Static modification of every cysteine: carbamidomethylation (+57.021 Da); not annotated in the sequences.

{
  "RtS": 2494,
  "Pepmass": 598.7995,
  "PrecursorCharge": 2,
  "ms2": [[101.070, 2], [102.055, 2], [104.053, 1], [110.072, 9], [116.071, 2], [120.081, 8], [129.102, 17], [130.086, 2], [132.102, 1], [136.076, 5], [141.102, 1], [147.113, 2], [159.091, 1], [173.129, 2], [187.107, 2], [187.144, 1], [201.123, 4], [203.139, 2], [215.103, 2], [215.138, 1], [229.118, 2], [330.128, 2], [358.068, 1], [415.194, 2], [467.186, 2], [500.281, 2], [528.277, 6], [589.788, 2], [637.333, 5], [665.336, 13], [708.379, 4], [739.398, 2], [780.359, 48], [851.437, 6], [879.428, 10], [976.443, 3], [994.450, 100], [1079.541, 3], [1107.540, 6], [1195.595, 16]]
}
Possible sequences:
#1 PAGPGGSQQVDLA, probability 0.90
Calculated monoisotopic mass: 1195.5833 Da; Precursor mass error: +0.9 ppm; Protein's organism: Mus musculus; Order not fixed by the main ion series: P1-Q9
Annotated peaks: 203.14 = y2, 780.36 = b9, 879.43 = b10, 994.45 = b11, 1107.54 = b12, 976.44 = b11-H2O, 141.10 = a2, 851.44 = a10, 1079.54 = a12, 589.79 = precursor-H2O^2, 187.11 = int VD-CO, 201.12 = int DL-CO, 215.10 = int VD, 229.12 = int DL, 101.07 = immonium Q

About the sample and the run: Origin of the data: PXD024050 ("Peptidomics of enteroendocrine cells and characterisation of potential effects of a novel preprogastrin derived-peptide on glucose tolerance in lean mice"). The sample originates from Mus musculus. The peptides were analyzed without enzymatic digestion. The data come from Q Exactive.